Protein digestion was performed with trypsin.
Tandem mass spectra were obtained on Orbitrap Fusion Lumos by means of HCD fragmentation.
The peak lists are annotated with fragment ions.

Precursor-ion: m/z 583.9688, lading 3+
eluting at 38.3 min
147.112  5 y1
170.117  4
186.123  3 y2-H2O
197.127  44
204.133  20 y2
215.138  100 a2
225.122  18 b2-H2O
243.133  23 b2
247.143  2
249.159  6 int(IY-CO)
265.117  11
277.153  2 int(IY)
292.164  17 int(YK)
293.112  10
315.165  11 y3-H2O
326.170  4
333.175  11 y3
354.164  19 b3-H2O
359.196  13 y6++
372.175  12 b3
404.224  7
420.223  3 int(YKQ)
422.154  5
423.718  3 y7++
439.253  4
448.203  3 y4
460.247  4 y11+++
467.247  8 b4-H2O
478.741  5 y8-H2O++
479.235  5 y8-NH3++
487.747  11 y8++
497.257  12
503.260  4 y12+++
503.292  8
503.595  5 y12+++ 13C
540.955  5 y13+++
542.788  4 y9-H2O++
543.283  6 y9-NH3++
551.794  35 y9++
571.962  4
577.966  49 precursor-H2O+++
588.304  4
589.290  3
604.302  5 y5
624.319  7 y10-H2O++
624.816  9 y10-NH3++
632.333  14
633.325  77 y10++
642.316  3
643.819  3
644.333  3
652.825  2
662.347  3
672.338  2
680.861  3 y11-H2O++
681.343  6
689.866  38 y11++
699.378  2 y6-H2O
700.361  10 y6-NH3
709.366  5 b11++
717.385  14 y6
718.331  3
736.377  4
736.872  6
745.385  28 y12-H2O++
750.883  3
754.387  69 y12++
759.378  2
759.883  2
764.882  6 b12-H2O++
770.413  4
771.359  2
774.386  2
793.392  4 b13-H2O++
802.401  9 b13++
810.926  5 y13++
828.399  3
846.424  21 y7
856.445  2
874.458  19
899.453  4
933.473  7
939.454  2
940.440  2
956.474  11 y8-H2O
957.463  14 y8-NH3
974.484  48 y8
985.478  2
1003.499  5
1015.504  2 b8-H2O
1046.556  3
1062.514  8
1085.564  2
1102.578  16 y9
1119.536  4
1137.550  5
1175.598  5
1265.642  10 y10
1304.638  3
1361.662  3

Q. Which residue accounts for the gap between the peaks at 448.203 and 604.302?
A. With a residue mass of 156.101, arginine (R) matches the gap of 156.099.

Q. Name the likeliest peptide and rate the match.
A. EIEIYKQELRDEGK (prob. 99%)